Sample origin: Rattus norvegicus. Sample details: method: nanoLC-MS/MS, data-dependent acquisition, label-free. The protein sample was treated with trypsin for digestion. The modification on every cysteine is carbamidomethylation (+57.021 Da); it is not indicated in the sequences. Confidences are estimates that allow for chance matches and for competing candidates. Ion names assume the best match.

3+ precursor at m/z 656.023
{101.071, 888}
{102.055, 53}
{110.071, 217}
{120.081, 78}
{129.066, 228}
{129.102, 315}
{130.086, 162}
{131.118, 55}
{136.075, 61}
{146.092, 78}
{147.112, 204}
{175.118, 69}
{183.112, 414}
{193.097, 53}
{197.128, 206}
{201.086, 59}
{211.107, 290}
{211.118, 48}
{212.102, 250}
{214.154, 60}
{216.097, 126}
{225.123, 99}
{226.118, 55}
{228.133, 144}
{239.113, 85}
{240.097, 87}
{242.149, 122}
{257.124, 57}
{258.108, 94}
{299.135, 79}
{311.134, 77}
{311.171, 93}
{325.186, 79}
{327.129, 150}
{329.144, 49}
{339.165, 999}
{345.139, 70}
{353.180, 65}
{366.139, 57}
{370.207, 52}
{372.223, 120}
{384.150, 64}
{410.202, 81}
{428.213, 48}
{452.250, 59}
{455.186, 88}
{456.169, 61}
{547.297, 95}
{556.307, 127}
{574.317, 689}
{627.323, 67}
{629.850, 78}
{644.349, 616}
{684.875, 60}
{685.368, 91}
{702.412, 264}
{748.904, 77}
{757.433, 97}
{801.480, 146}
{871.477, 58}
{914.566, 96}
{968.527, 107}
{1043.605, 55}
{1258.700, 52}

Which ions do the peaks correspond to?
147.112 = y1 +K, 574.317 = y6, 702.412 = y7 +K, 801.480 = y8 +V, 914.566 = y9 +L, 1043.605 = y10 +E, 1258.700 = y13 +SGA, 629.850 = y13^2, 211.107 = b2 +[-17.0265]-QV, 339.165 = b3 +Q, 452.250 = b4 +L, 129.102 = y1-18, 130.086 = y1-17, 556.307 = y6-18, 684.875 = y14-18^2, 685.368 = y14-17^2, 748.904 = y15-18^2, 193.097 = b2-18, 183.112 = a2, 311.171 = a3, 129.066 = internal GA, 201.086 = internal AE, 214.154 = internal QL-28, 216.097 = internal QS, 228.133 = internal VQ, 240.097 = internal GAE-18, 242.149 = internal QL, 257.124 = internal QQ, 258.108 = internal GAE, 329.144 = internal PGSS, 345.139 = internal SGAE, 370.207 = internal QLQ, 428.213 = internal PGSSV, 101.071 = Q immonium, 102.055 = E immonium

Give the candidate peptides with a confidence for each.
[-17.0265]-QVQLQQSGAELVKPGSSVK
Match confidence: 0.99

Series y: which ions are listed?
y1, y6, y7, y8, y9, y10 and y13.